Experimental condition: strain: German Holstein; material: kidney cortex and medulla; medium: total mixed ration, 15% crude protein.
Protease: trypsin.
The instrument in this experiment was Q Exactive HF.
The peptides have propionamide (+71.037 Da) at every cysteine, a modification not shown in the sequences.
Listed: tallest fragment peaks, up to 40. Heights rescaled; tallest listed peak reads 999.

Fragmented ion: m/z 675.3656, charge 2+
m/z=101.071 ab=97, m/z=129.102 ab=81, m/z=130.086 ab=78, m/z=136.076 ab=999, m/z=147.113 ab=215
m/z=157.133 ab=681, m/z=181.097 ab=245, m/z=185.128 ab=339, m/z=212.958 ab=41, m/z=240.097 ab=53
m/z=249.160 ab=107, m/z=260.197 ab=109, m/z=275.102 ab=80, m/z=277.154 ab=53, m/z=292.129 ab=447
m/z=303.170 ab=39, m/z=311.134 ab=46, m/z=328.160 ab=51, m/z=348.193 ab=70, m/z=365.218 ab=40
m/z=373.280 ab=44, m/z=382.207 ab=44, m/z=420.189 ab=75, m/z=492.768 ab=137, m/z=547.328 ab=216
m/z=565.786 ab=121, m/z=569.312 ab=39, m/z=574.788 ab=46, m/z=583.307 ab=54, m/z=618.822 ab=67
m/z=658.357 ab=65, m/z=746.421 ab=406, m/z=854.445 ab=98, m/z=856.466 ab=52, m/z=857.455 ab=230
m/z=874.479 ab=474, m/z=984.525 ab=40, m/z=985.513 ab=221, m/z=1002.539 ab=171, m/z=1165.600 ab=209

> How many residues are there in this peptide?
Residue count: 11.

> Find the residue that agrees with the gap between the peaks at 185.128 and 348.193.
That is a gap of 163.065, so it matches tyrosine (Y) (residue mass 163.063).

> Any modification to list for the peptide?
The answer is no.

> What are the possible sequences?
AIYQQAQCLLK [99%]

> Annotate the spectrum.
y1 147.113; y2 260.197; y3 373.280; y4 547.328; y6 746.421; y7 874.479; y8 1002.539; y9 1165.600; y9^2+ 583.307; b2 185.128; b3 348.193; y1-H2O 129.102; y1-NH3 130.086; y5-NH3 658.357; y7-NH3 857.455; y8-NH3 985.513; y9-NH3^2+ 574.788; a2 157.133; internal-IY-CO 249.160; internal-IY 277.154; internal-YQ 292.129; internal-QQA 328.160; internal-YQQ 420.189; immonium Q 101.071; immonium Y 136.076

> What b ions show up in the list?
b2 and b3.

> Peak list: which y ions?
y1, y2, y3, y4, y6, y7, y8 and y9.

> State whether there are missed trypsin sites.
Missed sites: 0.